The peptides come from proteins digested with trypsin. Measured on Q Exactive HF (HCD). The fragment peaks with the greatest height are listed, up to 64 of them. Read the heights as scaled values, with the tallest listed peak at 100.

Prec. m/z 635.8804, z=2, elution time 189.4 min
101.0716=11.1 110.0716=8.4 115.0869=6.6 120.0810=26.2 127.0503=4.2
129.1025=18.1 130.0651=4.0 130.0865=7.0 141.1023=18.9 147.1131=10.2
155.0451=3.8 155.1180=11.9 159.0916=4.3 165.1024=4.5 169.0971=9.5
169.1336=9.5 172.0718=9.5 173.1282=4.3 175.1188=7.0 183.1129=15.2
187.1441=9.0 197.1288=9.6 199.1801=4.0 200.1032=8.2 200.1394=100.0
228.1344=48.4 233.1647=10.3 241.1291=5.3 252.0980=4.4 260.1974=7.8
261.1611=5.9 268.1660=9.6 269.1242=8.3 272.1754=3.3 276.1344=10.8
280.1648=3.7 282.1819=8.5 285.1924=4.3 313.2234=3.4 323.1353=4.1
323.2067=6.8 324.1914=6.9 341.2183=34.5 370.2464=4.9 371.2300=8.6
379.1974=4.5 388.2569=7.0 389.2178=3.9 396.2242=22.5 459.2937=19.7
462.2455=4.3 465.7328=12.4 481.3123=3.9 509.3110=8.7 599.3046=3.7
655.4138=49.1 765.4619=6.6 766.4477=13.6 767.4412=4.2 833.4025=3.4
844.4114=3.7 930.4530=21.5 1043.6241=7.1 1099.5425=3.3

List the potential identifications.
NLLFQPVAQLK
Certainty: almost certain

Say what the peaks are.
101.0716 imm. Q
120.0810 imm. F
129.1025 y1-H2O
130.0865 y1-NH3
147.1131 y1
169.1336 int(PV-CO)
197.1288 int(PV)
200.1032 int(AQ)
200.1394 a2
228.1344 b2
233.1647 int(LF-CO)
260.1974 y2
261.1611 int(LF)
268.1660 int(PVA)
276.1344 int(FQ)
313.2234 a3
323.2067 b3-H2O
324.1914 b3-NH3
341.2183 b3
370.2464 y3-H2O
371.2300 y3-NH3
388.2569 y3
389.2178 int(LFQ)
396.2242 int(QPVA)
459.2937 y4
509.3110 int(PVAQL)
655.4138 y6
766.4477 y7-NH3
1043.6241 y9